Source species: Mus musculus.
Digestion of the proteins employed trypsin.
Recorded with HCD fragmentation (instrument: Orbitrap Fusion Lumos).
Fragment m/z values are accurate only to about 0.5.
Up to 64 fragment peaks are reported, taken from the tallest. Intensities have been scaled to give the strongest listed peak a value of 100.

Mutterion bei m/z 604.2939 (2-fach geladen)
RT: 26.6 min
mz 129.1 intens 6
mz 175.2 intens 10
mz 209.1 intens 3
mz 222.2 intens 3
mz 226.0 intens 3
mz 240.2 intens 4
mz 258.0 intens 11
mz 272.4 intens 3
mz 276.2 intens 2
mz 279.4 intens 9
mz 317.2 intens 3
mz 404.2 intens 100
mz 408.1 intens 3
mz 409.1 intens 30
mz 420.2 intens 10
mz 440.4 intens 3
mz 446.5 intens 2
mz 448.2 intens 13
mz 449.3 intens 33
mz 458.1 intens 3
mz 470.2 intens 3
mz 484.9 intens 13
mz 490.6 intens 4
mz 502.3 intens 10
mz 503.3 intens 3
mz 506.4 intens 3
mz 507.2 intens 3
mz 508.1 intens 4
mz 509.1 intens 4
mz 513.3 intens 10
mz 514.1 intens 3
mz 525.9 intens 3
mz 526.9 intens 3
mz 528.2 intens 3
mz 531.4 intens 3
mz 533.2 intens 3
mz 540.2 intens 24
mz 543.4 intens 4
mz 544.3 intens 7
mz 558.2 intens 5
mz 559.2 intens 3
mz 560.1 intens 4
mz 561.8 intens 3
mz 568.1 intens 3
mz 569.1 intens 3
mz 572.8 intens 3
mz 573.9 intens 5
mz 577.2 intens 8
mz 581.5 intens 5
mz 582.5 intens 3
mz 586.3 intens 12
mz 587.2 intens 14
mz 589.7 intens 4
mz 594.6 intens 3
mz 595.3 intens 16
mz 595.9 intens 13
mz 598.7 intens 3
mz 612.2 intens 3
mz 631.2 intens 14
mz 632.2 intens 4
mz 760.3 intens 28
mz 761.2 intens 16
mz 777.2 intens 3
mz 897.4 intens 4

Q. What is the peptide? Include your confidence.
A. (-17.03)-QKAHEEANAAR (prob. 99%)

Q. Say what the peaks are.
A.
ion	m/z
y1	175.2
y3	317.2
y5	502.3
y6	631.2
y7	760.3
y8	897.4
y8 2+	449.3
y9 2+	484.9
b2	240.2
b4	448.2
b5	577.2
b7	777.2
b2-H2O	222.2
b5-NH3	560.1
a4	420.2
parent-H2O 2+	595.3
y5 M+1	503.3
y6 M+1	632.2
y7 M+1	761.2

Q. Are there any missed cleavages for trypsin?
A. 1 skipped, after K2.

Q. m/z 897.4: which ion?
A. The peak at m/z 897.4 is assigned to y8, which represents the last 8 residues (HEEANAAR), charge 1+.

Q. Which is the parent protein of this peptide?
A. U4/U6 small nuclear ribonucleoprotein Prp3 (Prpf3, Q922U1), residues 508 to 518.